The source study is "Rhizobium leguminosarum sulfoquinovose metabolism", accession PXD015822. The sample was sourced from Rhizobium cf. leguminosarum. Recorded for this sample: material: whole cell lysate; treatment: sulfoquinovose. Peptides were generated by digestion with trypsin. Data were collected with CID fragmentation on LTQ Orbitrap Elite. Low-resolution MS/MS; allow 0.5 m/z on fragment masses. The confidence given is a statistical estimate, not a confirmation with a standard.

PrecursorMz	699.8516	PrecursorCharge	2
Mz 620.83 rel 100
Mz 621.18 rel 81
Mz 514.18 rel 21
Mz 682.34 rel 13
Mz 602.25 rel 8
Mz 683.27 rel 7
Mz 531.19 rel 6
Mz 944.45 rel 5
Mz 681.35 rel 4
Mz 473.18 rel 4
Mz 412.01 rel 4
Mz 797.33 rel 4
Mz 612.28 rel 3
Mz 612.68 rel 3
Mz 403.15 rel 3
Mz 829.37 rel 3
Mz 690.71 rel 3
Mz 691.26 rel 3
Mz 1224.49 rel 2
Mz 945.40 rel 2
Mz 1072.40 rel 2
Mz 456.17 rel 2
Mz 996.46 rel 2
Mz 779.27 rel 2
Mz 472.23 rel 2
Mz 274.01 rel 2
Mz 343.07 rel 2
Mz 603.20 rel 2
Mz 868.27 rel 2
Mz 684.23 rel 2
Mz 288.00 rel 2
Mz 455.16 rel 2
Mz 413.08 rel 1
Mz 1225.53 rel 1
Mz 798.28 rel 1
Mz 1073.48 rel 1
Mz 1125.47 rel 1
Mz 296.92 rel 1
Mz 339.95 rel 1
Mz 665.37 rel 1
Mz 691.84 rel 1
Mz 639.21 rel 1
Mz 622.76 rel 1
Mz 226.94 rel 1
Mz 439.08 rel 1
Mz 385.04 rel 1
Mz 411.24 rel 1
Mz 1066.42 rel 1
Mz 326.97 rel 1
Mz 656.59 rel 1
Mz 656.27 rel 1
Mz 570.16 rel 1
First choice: SAPAQDQVAQEVR (0.99)
Elemental formula: C57H95N19O22; Precursor error: -0.9 ppm; Share of listed intensity explained: 55%; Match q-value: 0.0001; Precursor neutral mass: 1397.689 Da
Fragment annotation: 620.83 y11++, 514.18 y4-NH3+, 602.25 y5+, 531.19 y4+, 944.45 y8+, 681.35 b7-NH3+, 473.18 y8++, 797.33 b8+, 403.15 y3+, 829.37 y7+, 690.71 parent-H2O++, 1224.49 b12+, 945.40 y8+ M+1, 1072.40 y9+, 996.46 b10+, 779.27 b8-H2O+, 603.20 y5+ M+1, 1225.53 b12+ M+1, 798.28 b8+ M+1, 1073.48 y9+ M+1, 570.16 b6+